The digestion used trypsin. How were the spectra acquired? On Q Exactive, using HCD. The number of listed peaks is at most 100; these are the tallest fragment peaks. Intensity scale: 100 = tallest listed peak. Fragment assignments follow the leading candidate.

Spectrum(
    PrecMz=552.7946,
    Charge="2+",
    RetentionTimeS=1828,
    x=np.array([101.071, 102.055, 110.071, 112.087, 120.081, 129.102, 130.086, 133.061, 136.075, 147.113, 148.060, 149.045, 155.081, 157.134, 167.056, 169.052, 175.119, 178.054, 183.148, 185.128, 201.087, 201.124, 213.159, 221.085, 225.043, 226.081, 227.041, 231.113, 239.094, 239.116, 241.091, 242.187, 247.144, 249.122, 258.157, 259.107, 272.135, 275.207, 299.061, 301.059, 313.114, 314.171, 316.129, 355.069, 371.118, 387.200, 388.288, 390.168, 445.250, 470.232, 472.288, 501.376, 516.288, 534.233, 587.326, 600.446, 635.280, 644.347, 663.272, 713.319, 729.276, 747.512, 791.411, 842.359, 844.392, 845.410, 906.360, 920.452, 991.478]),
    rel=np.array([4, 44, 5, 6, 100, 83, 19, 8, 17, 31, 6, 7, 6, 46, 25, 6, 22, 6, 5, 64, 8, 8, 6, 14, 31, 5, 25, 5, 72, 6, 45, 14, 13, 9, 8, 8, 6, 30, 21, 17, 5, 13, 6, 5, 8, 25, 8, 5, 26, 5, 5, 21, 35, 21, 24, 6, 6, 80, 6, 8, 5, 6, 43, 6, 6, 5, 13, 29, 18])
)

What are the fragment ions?
immonium F	120.081
y_7+	644.347
b_2+	185.128
a_2+	157.134
immonium E	102.055
y_8+	791.411
y_5+	516.288
y_9+	920.452
y_4+	445.250
y_6+	587.326
y_1+	175.119
b_3+	314.171
immonium R-NH3	112.087
y_2-NH3+	272.135

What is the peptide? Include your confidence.
LAEFGAAGVNR (high, 99%)